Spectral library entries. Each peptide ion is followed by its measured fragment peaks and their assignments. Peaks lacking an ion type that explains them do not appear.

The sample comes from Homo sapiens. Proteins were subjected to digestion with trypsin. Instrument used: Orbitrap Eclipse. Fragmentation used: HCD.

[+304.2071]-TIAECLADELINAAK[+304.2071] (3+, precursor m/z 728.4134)
300.155 : 94 internal LAD
305.214 : 180 tag ion
316.114 : 104 internal ADE
406.263 : 232 b(1)
451.320 : 663 y(1)
519.346 : 165 b(2)
522.357 : 720 y(2)
590.383 : 534 b(3)
593.394 : 199 y(3)
707.438 : 393 y(4)
719.427 : 467 b(4)
822.435 : 1000 b(5)
935.520 : 328 b(6)
1006.555 : 148 b(7)
1250.621 : 193 b(9)
ID confidence: confident

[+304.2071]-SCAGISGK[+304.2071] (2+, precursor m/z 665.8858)
305.214 : 471 tag ion
364.252 : 225 a(1)
392.246 : 521 b(1)
451.320 : 448 y(1)
508.342 : 531 y(2)
538.297 : 231 a(3)
566.294 : 324 b(3)
595.374 : 930 y(3)
623.315 : 1000 b(4)
708.403 : 425 a(5)
736.397 : 792 b(5)
765.478 : 194 y(5)
823.429 : 453 b(6)
836.516 : 227 y(6)
ID confidence: confident